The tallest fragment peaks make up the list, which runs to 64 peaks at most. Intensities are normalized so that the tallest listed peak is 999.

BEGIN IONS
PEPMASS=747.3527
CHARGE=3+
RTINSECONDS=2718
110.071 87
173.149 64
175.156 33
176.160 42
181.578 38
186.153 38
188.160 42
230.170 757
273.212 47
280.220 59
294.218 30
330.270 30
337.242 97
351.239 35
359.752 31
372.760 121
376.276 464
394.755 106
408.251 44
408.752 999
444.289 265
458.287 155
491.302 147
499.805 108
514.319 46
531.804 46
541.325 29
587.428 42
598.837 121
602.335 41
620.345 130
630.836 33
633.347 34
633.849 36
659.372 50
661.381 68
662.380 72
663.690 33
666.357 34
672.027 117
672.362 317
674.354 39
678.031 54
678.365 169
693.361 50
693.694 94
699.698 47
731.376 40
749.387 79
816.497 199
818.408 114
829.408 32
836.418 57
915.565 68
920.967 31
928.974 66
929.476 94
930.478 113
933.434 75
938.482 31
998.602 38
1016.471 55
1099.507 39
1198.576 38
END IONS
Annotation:
230.170 → tag ion
294.218 → b1++
351.239 → b2++
376.276 → y1
408.752 → b3++
458.287 → b4++
491.302 → y2
531.804 → b5++
587.428 → b1
602.335 → y3-H2O
620.345 → y3
731.376 → y4-H2O
749.387 → y4
816.497 → b3
818.408 → y5-H3PO4
915.565 → b4
933.434 → y6-H3PO4
998.602 → b5-CH4SO
Leading candidate: [+229.1629]-K[+229.1629]NDVM[+15.9949]M[+15.9949]DS[+79.9663]EEDK[+229.1629]
Probability: 99%
Modified residues: a TMT 6/10/11-plex tag on the N-terminus, a TMT 6/10/11-plex tag on K1, oxidation on M5, oxidation on M6, phosphorylation on S8 and a TMT 6/10/11-plex tag on K12
Formula: C80[13C]12H154N18[15N]3O36PS2
Calculated monoisotopic mass: 2239.0358 Da
Share of listed intensity explained: 52%
Cleavages seen: 9 of 11
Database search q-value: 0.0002
Protein: Uncharacterized protein (PF3D7_1142300, Q8IHU2)
Position in protein: 839-850
Protein's organism: Plasmodium falciparum
Order taken from the database: M6-S8

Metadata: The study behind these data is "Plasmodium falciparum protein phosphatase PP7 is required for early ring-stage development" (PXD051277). The sample under study is from Plasmodium falciparum 3D7. Sample details: strain: 3D7 DiCre PP7-HA:loxP; material: schizonts (saponin-lysed parasite pellet); medium: RPMI 1640 with Albumax II in human erythrocytes; extract: SMOAC phosphopeptide enrichment, basic reversed-phase fractionation; tmt channels: vehicle (DMSO) vs rapamycin-induced PP7 disruption, 5 each; fraction: fraction 4. Digest: trypsin. Precursors were fragmented using HCD; instrument: Orbitrap Eclipse.